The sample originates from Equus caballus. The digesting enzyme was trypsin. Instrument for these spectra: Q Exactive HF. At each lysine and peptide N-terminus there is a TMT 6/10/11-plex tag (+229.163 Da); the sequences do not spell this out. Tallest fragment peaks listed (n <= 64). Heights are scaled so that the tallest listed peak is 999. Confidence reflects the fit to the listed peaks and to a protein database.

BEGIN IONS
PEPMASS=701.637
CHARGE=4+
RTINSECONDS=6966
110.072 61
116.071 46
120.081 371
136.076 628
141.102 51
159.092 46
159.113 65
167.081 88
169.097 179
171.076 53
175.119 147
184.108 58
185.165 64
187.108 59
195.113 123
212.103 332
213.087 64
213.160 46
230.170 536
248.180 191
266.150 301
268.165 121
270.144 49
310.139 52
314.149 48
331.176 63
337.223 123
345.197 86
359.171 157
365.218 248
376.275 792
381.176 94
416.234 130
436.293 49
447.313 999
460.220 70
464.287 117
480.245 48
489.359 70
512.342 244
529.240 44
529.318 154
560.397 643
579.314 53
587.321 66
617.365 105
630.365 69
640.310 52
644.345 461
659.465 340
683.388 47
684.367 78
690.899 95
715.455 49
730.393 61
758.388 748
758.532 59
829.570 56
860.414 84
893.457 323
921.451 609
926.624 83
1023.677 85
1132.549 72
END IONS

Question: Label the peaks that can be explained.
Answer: y2 (447.313), y1 (376.275), b5 (758.388), y3 (560.397), imm(Y) (136.076), b6 (921.451), tag ion (230.170), b4 (644.345), imm(F) (120.081), y4 (659.465), internal PN (212.103), a6 (893.457), internal PPA (266.150), internal PPAV (365.218), y8^2+ (512.342), internal PA (169.097), internal PNF (359.171), b3 (529.318), b2 (416.234), internal PP (195.113), internal PAV (268.165), internal PPAVV (464.287), internal DPPA (381.176), b1 (345.197), y8 (1023.677), y7 (926.624), b8 (1132.549), internal PNFT (460.220), internal SV-CO (159.113), internal DP (213.087), internal VL-CO (185.165), a5 (730.393), internal SV (187.108), y5 (758.532), internal PN-CO (184.108), y6 (829.570), internal DPP (310.139), internal PA-CO (141.102), internal VL (213.160)

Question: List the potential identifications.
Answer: {"DALDNYPNFTSVVDPPAVVLAK": "almost certain"}

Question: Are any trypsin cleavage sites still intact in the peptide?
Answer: It has none.

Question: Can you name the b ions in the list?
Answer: b1, b2, b3, b4, b5, b6 and b8.

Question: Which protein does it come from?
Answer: Nebulin (NEB, F6U1P4), residues 5602 to 5623.

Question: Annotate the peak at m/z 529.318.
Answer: That's b3 at m/z 529.318, in other words the first 3 residues (DAL), charge 1+.